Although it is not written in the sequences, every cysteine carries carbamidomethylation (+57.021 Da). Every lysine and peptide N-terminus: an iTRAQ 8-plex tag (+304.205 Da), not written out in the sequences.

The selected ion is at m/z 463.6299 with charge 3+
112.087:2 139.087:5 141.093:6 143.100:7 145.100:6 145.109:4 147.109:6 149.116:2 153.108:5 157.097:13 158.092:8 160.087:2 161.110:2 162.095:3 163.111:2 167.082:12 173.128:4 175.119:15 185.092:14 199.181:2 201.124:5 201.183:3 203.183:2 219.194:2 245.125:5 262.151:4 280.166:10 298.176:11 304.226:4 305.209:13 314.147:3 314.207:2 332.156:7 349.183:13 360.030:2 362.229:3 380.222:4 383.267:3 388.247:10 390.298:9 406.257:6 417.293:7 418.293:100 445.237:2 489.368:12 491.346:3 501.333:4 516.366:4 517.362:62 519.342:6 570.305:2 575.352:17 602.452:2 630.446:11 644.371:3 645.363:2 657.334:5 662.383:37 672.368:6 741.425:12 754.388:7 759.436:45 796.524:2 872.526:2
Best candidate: LVLPSLISSR (0.99)
Modified residues: only the fixed ones | Calculated mass: 1387.8706 Da | Cleavages seen: 8 of 9 | Species: Homo sapiens | Observed mass: 1387.868 Da
Peaks accounted for: imm. R-NH3 = 112.09; internal PS-CO = 157.10; y1-NH3 = 158.09; internal PS-H2O = 167.08; internal SL-CO = 173.13; y1 = 175.12; internal PS = 185.09; internal SL = 201.12; y2-NH3 = 245.13; y2 = 262.15; internal LPS-H2O = 280.17; internal LPS = 298.18; internal SLI = 314.21; y3-NH3 = 332.16; y3 = 349.18; y7++ = 380.22; a1 = 390.30; b1 = 418.29; y4-NH3 = 445.24; a2 = 489.37; b2 = 517.36; y5 = 575.35; a3 = 602.45; b3 = 630.45; y6-H2O = 644.37; y6-NH3 = 645.36; y6 = 662.38; y7-H2O = 741.43; y7 = 759.44; b5-H2O = 796.52; y8 = 872.53

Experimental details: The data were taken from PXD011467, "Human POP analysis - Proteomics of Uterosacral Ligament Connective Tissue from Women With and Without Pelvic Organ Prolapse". The sample is from Homo sapiens. Sample details: material: uterosacral ligament connective tissue. Proteolysis: trypsin. Instrument for these spectra: Q Exactive.